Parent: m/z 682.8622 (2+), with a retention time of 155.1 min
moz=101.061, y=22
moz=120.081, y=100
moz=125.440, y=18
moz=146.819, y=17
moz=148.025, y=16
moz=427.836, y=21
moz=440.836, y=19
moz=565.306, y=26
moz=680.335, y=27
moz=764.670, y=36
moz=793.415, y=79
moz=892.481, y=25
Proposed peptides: {"(-17.03)-QLTFVLDYINR": 0.90}
Modified residues: cyclisation to pyroglutamate on the N-terminus
Calculated mass: 1363.7136 Da
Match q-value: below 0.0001
Measured neutral mass: 1363.710 Da
Peak assignments: immonium F = 120.081 | y6+ = 793.415 | y5+ = 680.335 | y4+ = 565.306 | y7+ = 892.481

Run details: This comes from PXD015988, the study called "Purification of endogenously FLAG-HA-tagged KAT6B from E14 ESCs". Origin (species): Mus musculus. Experimental condition: strain: E14 embryonic stem cells; material: nuclear extract; genotype: endogenous N-terminal FLAG-HA-tagged Kat6b; treatment: FLAG affinity purification, bait KAT6B; extract: anti-FLAG pull-down eluate, in-gel trypsin digest. Proteins were cut into peptides with trypsin. The peptide ions were fragmented by HCD; the mass spectrometer was Orbitrap Fusion Lumos.